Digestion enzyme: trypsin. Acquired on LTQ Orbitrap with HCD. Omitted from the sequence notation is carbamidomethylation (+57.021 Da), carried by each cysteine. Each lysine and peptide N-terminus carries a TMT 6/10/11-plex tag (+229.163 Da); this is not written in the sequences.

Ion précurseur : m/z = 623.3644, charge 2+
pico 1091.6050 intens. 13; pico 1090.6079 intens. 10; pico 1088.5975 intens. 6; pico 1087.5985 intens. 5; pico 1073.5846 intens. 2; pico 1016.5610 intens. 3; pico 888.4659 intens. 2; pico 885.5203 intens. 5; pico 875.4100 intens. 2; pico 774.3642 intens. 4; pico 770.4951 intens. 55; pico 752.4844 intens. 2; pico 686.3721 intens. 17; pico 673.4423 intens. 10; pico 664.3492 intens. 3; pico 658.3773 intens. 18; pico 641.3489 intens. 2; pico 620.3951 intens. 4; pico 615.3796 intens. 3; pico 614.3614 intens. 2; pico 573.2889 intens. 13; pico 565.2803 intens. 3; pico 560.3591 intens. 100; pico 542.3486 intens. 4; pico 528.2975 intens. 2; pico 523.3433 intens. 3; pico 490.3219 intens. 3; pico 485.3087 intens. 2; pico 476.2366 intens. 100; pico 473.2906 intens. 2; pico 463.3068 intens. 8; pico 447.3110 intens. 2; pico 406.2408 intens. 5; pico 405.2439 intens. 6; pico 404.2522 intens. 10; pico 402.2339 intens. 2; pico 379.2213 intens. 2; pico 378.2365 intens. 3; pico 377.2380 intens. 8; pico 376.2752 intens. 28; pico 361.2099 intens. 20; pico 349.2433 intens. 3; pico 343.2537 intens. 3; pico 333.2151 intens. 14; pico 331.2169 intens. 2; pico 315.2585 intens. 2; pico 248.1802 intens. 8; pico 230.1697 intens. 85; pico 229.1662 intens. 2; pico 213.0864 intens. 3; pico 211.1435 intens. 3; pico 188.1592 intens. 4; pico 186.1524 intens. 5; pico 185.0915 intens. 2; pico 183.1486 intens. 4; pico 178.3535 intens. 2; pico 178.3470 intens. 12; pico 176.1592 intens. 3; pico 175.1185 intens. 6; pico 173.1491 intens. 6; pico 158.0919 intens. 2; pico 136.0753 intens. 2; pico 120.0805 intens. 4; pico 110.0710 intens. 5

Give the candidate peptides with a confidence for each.
MDPLPSK
ID confidence: 99%

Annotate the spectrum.
376.2752	y1
463.3068	y2
560.3591	y3
673.4423	y4
770.4951	y5
885.5203	y6
361.2099	b1
476.2366	b2
573.2889	b3
686.3721	b4
542.3486	y3-18
752.4844	y5-18
377.2380	y5-17^2
333.2151	a1
658.3773	a4
614.3614	precursor-18^2
183.1486	int PL-28
185.0915	int PS
211.1435	int PL
213.0864	int DP
230.1697	intact tag

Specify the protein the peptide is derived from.
Interleukin enhancer-binding factor 3 (ILF3, Q12906, Homo sapiens), residues 336 to 342 (not unique: other genes encoding it, 1).

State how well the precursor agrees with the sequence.
Error -5.0 ppm vs. calculated m/z 623.3675.